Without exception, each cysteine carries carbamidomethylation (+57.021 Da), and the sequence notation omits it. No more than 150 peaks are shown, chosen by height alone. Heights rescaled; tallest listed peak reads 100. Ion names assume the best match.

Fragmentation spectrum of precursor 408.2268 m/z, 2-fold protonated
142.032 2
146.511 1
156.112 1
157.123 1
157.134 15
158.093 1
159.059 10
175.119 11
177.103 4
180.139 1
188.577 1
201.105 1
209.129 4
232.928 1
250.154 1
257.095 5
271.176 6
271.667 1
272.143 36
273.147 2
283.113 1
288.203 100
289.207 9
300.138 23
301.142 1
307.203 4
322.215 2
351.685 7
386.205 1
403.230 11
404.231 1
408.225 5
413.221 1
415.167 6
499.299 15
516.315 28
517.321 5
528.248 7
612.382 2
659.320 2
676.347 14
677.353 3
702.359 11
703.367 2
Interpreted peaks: 175.12 y1 +R | 288.20 y2 +I | 516.32 y4 +EV | 300.14 b3 +MAP | 528.25 b5 +EV | 158.09 y1-NH3 | 271.18 y2-NH3 | 272.14 a3 | 408.23 precursor²⁺ | 273.15 a3 isotope | 289.21 y2 isotope | 301.14 b3 isotope | 517.32 y4 isotope
Suggested sequence: MAPEVIR
P(correct): 0.15
Alternative assignments: MAPEVLR - 0.15; none of these - 0.70
These differ only by I and L, which have the same mass.

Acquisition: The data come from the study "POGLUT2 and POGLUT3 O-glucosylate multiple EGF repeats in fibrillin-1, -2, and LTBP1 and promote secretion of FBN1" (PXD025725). Taxon: Homo sapiens. Sample details: strain: HEK293T; material: recombinant protein purified from conditioned medium; genotype: wild type; protein: FBN1 N-terminal fragment. Protein digestion was performed with trypsin. Measured on Q Exactive (HCD).